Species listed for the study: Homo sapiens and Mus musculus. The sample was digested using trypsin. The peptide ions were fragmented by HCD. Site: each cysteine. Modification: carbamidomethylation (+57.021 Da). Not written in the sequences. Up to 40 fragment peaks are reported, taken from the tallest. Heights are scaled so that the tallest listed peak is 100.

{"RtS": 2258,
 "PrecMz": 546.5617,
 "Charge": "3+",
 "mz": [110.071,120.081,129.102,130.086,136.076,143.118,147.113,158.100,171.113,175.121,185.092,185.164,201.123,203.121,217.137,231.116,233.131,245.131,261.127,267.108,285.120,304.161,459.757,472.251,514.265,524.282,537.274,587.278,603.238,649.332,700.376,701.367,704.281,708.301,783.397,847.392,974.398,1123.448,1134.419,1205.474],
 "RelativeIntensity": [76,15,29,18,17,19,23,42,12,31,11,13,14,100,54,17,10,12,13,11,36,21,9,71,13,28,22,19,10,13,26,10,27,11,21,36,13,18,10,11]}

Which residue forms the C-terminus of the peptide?
Glutamate (E)

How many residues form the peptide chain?
The peptide has 13 residues.

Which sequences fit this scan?
MVTTACHEFFEHE - very high, 99%

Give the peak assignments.
H immonium: 110.071
F immonium: 120.081
a2: 203.121
b2: 231.116
y2-H2O: 267.108
y2: 285.120
y9(2+): 603.238
y11(2+): 704.281
y5: 708.301
y7: 974.398
y8: 1134.419
y9: 1205.474

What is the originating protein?
Protein S100-B (S100B, P04271, Homo sapiens), residues 80 to 92; it is shared, with other genes numbering 1.

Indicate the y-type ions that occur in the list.
y2, y5, y7, y8, y9 and y11.